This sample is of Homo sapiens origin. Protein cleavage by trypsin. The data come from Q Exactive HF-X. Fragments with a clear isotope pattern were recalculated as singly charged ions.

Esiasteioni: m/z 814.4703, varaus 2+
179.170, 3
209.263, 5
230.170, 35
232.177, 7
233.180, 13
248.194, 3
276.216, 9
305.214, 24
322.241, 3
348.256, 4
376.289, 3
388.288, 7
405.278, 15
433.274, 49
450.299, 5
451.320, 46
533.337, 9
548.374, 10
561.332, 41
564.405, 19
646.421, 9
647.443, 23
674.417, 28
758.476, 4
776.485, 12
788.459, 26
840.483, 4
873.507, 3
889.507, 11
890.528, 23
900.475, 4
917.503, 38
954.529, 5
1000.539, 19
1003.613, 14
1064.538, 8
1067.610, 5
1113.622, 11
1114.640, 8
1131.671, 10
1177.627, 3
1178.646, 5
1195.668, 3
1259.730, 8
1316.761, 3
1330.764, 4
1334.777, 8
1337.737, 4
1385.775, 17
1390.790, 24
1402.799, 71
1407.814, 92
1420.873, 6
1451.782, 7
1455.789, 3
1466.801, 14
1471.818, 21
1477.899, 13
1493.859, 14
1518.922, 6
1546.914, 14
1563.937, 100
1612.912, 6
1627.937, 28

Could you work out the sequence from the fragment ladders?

The precursor at m/z 814.4703 with charge 2+ has a neutral mass of 1626.926 Da.

Starting from water plus a proton (19.018), the y series reads from the C-terminus:
y1 451.320: +432.302 = K(+304.21)
y2 564.405: +113.085 = L/I
y4 840.483: +276.078 = a gap (could be E + M(+15.99), in either order)
y5 954.529: +114.046 = N
y6 1067.610: +113.081 = L/I
y7 1195.668: +128.058 = Q
From the final y ion to the whole peptide (MH+): 432.27 = Q with the terminal +304.21

The b series goes from the N-terminus, and its starting value is a proton (1.007):
b1 433.274: +432.267 = Q with the terminal +304.21
b2 561.332: +128.058 = Q
b3 674.417: +113.085 = L/I
b4 788.459: +114.042 = N
b5 917.503: +129.044 = E
b6 1064.538: +147.035 = M(+15.99)
b7 1177.627: +113.089 = L/I
Remaining mass between the last b ion and MH+ - H2O: 432.30 = K(+304.21)

Match = [TMTpro]-QQLNEM[Oxidation]LK[TMTpro], mass (calc.) = 1626.926 Da. Note that the steps do not separate L from I.

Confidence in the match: secure
Annotation:
305.214  cleaved tag
405.278  a1
433.274  b1
451.320  y1
533.337  a2
561.332  b2
564.405  y2
646.421  a3
647.443  y3-CH4SO
674.417  b3
776.485  y4-CH4SO
788.459  b4
840.483  y4
889.507  a5
890.528  y5-CH4SO
900.475  b5-NH3
917.503  b5
954.529  y5
1000.539  b6-CH4SO
1003.613  y6-CH4SO
1064.538  b6
1067.610  y6
1113.622  b7-CH4SO
1131.671  y7-CH4SO
1177.627  b7
1178.646  y7-NH3
1195.668  y7
1627.937  precursor